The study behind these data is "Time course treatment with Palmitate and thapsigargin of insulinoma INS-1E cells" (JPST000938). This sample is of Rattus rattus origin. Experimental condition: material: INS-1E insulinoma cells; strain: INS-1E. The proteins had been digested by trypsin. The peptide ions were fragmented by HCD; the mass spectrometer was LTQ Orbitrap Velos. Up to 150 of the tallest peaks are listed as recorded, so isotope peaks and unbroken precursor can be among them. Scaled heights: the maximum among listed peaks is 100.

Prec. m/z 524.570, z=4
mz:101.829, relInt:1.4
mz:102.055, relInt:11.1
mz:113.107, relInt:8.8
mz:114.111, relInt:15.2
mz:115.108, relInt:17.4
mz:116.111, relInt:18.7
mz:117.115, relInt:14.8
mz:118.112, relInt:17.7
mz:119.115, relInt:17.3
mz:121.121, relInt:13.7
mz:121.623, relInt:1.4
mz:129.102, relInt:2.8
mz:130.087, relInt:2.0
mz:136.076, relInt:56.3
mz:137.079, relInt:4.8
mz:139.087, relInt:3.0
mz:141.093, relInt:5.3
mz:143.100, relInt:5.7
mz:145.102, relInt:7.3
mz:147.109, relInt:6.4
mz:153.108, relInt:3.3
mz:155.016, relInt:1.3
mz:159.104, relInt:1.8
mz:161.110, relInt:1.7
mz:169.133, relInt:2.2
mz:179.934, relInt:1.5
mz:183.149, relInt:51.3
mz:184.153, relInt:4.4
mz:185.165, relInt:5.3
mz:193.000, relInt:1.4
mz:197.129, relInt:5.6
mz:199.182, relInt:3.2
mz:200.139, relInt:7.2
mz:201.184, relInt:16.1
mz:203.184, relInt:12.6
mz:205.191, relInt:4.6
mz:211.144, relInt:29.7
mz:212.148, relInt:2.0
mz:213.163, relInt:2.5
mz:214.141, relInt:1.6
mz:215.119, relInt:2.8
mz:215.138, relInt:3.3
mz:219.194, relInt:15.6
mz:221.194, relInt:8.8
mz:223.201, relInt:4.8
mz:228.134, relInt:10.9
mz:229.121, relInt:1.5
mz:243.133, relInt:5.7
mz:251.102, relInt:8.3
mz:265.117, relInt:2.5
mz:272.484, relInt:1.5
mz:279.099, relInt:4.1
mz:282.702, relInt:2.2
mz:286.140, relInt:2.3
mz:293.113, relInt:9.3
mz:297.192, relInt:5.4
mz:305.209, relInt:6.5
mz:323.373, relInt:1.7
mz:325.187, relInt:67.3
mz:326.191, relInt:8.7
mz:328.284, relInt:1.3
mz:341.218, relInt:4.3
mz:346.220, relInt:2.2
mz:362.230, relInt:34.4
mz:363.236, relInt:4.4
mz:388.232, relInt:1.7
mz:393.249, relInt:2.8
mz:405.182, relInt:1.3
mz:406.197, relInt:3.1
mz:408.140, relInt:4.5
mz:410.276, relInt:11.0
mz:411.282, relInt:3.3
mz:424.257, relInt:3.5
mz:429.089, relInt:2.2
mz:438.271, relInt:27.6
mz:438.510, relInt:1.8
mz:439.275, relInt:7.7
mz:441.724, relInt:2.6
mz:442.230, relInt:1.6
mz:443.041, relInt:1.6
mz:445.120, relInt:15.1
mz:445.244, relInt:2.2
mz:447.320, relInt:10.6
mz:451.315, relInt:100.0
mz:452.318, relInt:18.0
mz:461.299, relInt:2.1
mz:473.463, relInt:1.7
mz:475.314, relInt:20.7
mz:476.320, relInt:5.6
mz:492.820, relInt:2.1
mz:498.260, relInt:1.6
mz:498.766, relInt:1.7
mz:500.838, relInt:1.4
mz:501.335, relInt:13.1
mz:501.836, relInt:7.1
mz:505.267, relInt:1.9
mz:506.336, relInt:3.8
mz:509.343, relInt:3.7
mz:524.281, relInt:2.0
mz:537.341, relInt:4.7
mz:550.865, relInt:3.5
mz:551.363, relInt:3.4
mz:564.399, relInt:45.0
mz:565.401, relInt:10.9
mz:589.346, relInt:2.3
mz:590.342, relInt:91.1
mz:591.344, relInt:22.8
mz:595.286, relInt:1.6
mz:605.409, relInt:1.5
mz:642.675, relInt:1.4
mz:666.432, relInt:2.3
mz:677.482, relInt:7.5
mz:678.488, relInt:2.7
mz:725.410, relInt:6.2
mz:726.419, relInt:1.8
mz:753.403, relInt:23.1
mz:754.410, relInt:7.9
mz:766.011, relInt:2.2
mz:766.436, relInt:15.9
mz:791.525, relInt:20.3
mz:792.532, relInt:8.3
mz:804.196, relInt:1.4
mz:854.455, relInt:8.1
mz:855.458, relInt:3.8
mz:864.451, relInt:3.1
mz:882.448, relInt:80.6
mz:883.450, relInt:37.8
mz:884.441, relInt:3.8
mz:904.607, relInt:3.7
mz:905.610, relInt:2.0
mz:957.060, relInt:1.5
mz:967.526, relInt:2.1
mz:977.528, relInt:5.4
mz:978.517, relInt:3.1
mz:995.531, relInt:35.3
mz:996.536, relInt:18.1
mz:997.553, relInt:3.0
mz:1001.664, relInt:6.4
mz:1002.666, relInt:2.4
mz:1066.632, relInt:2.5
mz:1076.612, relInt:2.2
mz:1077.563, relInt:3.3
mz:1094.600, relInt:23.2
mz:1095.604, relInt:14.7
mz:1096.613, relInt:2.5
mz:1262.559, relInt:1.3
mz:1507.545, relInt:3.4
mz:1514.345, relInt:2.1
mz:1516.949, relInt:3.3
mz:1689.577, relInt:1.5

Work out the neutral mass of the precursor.
The expression (m/z − 1.00728) × 4 evaluates to 2094.251 Da.

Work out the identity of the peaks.
102.06 = imm(E); 113.11 = reporter; 114.11 = reporter; 115.11 = reporter; 116.11 = reporter; 117.12 = reporter; 118.11 = reporter; 119.12 = reporter; 121.12 = reporter; 136.08 = imm(Y); 137.08 = imm(Y) iso1; 169.13 = int VP-28; 183.15 = int PI-28; 184.15 = int PI-28 iso1; 185.17 = int IV-28; 197.13 = int VP; 200.14 = int IN-28; 211.14 = int PI; 212.15 = int PI iso1; 213.16 = int IV; 215.14 = int EI-28; 228.13 = int IN; 229.12 = int ID; 243.13 = int EI; 251.10 = int DY-28; 265.12 = int YE-28; 279.10 = int DY; 282.70 = y2^2; 293.11 = int YE; 305.21 = whole tag; 325.19 = int PIN; 326.19 = int PIN iso1; 341.22 = int INL; 362.23 = b1; 363.24 = b1 iso1; 406.20 = int YEI; 408.14 = int DYE; 424.26 = int VPIN; 438.27 = int PINL; 439.28 = int PINL iso1; 447.32 = a2; 451.32 = y1; 452.32 = y1 iso1; 475.31 = b2; 476.32 = b2 iso1; 492.82 = y6-17^2; 501.34 = y6^2; 501.84 = y6^2 iso1; 505.27 = int YEIV; 550.87 = y7^2; 551.36 = y7^2 iso1; 564.40 = y2; 565.40 = y2 iso1; 590.34 = b3; 591.34 = b3 iso1; 677.48 = y3; 678.49 = y3 iso1; 725.41 = a4; 726.42 = a4 iso1; 753.40 = b4; 754.41 = b4 iso1; 791.53 = y4; 792.53 = y4 iso1; 854.46 = a5; 855.46 = a5 iso1; 882.45 = b5; 883.45 = b5 iso1; 884.44 = b5 iso2; 904.61 = y5; 905.61 = y5 iso1; 967.53 = a6; 977.53 = b6-18; 978.52 = b6-18 iso1; 995.53 = b6; 996.54 = b6 iso1; 997.55 = b6 iso2; 1001.66 = y6; 1002.67 = y6 iso1; 1094.60 = b7; 1095.60 = b7 iso1; 1096.61 = b7 iso2

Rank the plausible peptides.
(+304.21)-GIDYEIVPINLIK(+304.21) (99%)

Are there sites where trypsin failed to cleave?
Missed cleavages: none.